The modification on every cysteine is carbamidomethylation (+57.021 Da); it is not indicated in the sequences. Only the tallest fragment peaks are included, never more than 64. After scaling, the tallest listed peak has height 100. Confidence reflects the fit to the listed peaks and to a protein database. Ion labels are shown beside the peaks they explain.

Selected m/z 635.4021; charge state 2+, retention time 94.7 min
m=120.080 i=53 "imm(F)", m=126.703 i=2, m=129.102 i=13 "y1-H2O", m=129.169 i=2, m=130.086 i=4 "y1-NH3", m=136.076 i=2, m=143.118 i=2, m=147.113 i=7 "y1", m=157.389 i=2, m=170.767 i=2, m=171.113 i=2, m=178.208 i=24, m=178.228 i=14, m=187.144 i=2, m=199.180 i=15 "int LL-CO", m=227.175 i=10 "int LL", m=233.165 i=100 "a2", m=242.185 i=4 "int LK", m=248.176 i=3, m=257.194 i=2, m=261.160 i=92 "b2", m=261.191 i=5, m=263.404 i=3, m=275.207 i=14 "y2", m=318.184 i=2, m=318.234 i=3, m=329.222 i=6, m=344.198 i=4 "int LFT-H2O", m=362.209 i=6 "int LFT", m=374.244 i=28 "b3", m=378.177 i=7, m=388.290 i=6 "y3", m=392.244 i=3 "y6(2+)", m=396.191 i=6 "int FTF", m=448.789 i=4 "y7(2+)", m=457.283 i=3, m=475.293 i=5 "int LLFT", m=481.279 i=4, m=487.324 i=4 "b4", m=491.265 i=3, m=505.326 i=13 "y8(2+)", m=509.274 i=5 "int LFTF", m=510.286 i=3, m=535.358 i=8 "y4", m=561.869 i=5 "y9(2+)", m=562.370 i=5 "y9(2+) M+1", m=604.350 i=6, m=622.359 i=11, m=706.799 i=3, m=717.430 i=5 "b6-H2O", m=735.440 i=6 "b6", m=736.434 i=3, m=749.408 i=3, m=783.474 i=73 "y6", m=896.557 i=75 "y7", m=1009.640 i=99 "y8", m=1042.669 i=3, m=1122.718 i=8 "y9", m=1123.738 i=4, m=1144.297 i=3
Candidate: FLLLFTFLKK
Estimated confidence: very strong
Close rivals: none found
Theoretical neutral mass: 1268.7897 Da | Error: -0.0 ppm | Matched intensity: 83% | Cleavages seen: 8 of 9 | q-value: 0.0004 | Protein: ATP-dependent RNA helicase DDX18 (DDX18, Q9NVP1) | Observed mass: 1268.790 Da | Order not fixed by the main ion series: F5-T6

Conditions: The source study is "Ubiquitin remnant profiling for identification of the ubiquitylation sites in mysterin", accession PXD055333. Species of origin: Homo sapiens. Sample details: strain: HEK293T; material: cells; genotype: mysterin RING finger mutant (H4014N) overexpression; extract: K-ε-GG ubiquitin remnant peptide enrichment. Digestion was done with trypsin. Spectra were acquired by HCD fragmentation; the instrument was Orbitrap Fusion Lumos.